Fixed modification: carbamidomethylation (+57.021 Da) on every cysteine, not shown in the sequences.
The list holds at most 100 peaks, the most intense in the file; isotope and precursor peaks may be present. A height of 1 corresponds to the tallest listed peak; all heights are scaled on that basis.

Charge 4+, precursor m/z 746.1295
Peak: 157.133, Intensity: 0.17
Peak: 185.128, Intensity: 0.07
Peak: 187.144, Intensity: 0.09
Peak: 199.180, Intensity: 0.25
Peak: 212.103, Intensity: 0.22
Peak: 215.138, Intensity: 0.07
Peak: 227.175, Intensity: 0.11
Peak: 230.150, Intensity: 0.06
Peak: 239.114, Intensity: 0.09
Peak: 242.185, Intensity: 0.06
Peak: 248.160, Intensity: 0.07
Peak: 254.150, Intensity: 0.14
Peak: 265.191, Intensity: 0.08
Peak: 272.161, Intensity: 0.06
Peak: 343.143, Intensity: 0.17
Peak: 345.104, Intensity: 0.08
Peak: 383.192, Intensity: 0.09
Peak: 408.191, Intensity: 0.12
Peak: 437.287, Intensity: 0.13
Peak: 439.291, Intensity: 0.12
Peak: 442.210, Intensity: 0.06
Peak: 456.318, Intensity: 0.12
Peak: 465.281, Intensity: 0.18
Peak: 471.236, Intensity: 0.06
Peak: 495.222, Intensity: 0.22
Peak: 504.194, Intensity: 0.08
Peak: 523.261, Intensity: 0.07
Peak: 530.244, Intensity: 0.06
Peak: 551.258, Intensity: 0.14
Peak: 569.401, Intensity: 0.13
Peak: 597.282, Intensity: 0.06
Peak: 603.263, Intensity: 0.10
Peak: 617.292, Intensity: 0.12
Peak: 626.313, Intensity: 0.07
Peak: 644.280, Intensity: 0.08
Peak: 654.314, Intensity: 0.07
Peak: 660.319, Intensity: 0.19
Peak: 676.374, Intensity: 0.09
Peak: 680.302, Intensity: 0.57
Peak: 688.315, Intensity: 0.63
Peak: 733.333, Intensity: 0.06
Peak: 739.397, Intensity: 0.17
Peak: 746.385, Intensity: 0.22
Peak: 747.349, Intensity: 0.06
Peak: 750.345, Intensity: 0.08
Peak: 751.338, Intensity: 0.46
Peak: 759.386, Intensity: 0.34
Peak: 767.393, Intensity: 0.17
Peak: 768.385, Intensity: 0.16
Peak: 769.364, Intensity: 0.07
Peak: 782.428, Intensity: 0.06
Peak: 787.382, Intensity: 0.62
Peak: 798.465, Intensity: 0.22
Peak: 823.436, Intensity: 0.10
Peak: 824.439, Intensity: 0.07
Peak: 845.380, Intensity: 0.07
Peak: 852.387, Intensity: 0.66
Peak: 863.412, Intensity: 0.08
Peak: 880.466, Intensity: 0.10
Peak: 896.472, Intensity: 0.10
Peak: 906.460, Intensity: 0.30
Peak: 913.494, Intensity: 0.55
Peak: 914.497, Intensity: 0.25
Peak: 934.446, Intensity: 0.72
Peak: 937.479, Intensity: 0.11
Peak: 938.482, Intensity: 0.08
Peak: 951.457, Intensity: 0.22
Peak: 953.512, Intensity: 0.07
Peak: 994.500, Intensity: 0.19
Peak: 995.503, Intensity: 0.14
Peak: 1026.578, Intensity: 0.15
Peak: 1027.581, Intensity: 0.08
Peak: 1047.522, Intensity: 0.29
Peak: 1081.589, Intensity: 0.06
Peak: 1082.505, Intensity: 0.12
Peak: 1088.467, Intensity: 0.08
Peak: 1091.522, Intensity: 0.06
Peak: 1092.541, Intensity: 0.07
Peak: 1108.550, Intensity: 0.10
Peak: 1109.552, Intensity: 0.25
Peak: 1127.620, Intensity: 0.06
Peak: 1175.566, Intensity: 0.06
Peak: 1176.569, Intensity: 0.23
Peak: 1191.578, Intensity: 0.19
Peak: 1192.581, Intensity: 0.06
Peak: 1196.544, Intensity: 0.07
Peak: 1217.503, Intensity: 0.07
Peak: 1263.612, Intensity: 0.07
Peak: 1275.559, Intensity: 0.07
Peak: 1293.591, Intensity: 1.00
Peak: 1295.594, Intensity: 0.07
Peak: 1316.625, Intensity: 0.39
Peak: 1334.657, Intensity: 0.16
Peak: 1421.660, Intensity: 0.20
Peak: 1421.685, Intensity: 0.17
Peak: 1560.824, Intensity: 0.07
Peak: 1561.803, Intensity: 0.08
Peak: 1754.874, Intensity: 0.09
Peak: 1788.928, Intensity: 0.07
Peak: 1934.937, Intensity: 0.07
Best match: ALNDHHVFLEGTLLKPNMVTAGQSCTK (0.99)
Chemical formula: C129H209N37O40S2; Theoretical neutral mass: 2980.4899 Da; Error: -0.3 ppm; Precursor neutral mass: 2980.489 Da
Peak labels: y2 +TK at 248.16 | y3 +C at 408.19 | y4 +S at 495.22 | y6 +GQ at 680.30 | y7 +A at 751.34 | y8 +T at 852.39 | y9 +V at 951.46 | y10 +M at 1082.51 | y11 +N at 1196.54 | y12 +P at 1293.59 | y13 +K at 1421.69 | b2 +AL at 185.13 | b5 +NDH at 551.26 | b6 +H at 688.32 | b7 +V at 787.38 | b8 +F at 934.45 | b9 +L at 1047.52 | b10 +E at 1176.57 | b12 +GT at 1334.66 | b14 +LL at 1560.82 | y2-18 at 230.15 | y4-18^2+ at 239.11 | y7-18 at 733.33 | b7-18 at 769.36 | b12-18 at 1316.63 | a2 at 157.13 | a5 at 523.26 | a6 at 660.32 | a7 at 759.39 | a8 at 906.46 | prec^3+ at 994.50 | internal-TL-28 at 187.14 | internal-LL-28 at 199.18 | internal-PN at 212.10 | internal-TL at 215.14 | internal-LL at 227.18 | internal-LK at 242.19 | internal-GTL-18 at 254.15 | internal-GTL at 272.16 | internal-PNM at 343.14 | internal-PNMV at 442.21 | internal-TLLK at 456.32 | internal-KPNM at 471.24 | internal-NDHH at 504.19

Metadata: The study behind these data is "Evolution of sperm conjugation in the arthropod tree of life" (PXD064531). The proteins underwent trypsin digestion. Which instrument? Orbitrap Fusion Lumos.